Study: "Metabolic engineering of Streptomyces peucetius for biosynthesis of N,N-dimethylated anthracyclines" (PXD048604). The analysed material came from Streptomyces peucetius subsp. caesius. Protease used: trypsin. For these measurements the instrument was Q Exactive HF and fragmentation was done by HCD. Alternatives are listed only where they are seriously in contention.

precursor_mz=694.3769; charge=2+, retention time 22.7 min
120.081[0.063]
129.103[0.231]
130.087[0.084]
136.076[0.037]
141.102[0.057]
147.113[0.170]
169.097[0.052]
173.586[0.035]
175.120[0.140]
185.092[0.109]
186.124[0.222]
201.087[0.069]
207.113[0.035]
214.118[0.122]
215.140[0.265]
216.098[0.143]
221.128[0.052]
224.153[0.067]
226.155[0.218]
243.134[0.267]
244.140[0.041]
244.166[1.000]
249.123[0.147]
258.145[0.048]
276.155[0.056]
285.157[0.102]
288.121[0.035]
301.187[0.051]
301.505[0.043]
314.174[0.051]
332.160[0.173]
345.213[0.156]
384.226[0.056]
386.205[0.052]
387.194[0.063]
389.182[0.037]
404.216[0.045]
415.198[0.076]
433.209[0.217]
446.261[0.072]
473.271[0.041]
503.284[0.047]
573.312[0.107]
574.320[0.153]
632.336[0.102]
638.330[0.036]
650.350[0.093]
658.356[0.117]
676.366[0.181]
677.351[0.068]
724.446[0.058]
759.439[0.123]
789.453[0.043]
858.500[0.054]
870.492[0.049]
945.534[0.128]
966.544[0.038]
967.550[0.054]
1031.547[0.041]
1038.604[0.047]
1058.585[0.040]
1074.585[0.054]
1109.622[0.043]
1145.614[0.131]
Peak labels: 147.113 y1 +K, 276.155 y2 +E, 404.216 y3 +Q, 503.284 y4 +V, 574.320 y5 +A, 759.439 y6 +K[+57.0215], 858.500 y7 +V, 945.534 y8 +S, 473.271 y8 2+, 1074.585 y9 +E, 1145.614 y10 +A, 573.312 y10 2+, 243.134 b2 +IE, 314.174 b3 +A, 129.103 y1-H2O, 130.087 y1-NH3, 258.145 y2-H2O, 386.205 y3-H2O, 387.194 y3-NH3, 966.544 b9-H2O, 215.140 a2, 288.121 internal-AES
Hits:
#1 IEAESVK[+57.0215]AVQEK (90%)
Modifications: carbamidomethylation on K7
Molecular formula: C59H102N16O22
Precursor error: +2.7 ppm
Backbone bonds with an ion: 10 of 11
Protein's organism: Streptomyces peucetius